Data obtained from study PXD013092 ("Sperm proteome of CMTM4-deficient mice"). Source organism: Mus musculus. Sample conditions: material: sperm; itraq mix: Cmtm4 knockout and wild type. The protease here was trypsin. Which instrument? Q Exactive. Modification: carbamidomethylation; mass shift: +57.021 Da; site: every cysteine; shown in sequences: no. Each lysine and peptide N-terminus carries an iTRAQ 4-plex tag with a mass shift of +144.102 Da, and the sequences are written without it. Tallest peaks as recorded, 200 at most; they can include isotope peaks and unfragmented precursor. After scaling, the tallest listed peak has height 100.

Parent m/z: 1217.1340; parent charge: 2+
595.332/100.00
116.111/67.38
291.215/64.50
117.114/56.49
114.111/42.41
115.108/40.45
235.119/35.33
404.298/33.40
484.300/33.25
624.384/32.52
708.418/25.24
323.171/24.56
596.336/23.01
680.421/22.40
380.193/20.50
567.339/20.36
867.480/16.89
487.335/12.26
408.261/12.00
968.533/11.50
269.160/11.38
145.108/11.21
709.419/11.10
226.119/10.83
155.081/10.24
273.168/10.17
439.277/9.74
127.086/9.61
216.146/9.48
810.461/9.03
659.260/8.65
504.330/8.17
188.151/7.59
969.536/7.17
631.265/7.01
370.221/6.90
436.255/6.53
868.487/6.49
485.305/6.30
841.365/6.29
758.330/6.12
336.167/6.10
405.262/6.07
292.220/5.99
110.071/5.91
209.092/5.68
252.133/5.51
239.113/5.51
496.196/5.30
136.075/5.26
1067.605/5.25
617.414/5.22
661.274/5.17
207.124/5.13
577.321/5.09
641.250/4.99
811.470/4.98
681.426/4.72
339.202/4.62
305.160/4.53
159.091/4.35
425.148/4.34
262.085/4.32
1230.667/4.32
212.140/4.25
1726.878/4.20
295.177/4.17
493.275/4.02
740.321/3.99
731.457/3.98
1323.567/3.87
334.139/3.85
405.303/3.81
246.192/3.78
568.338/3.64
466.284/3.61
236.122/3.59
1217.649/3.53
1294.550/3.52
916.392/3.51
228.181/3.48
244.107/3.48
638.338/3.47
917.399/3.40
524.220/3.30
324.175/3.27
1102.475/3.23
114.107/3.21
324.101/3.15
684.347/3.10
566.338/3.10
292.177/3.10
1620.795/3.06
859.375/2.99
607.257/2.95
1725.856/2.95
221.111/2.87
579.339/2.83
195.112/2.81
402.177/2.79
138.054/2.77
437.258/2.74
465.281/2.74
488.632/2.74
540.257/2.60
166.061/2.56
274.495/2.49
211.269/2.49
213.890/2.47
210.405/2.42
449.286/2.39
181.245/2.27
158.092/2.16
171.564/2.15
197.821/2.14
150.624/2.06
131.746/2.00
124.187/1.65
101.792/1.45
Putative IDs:
1) AGPPQIPHTCYVTGWGYIK, 99%
Theoretical neutral mass: 2432.2555 Da; Explained intensity: 77%; Bonds covered: 13 of 18; Organism: Mus musculus
Peak identities:
110.071: Imm-H
114.107: reporter ion
114.111: reporter ion
115.108: reporter ion
116.111: reporter ion
117.114: reporter ion
127.086: int. GP-28
136.075: Imm-Y
145.108: tag ion
155.081: int. GP
159.091: Imm-W
188.151: a1
195.112: int. PP
207.124: int. PH-28
216.146: b1
226.119: int. PQ
235.119: int. PH
236.122: int. PH+i
239.113: int. HT
244.107: int. GW
252.133: int. GPP
262.085: int. TC
273.168: b2
291.215: y1
292.220: y1+i
323.171: int. PPQ
324.101: int. CY
324.175: int. PPQ+i
336.167: int. PHT
339.202: int. PQI
370.221: b3
380.193: int. GPPQ
402.177: int. TGWG
404.298: y2
405.303: y2+i
425.148: int. TCY
436.255: int. PPQI
437.258: int. PPQI+i
496.196: int. PHTC
524.220: int. TCYV
567.339: a5
568.338: a5+i
577.321: b5-18
595.332: b5
596.336: b5+i
624.384: y4
659.260: int. PHTCY
680.421: a6
681.426: a6+i
708.418: b6
709.419: b6+i
758.330: int. PHTCYV
810.461: y5
811.470: y5+i
867.480: y6
868.487: y6+i
968.533: y7
969.536: y7+i
1067.605: y8
1230.667: y9
1725.856: y13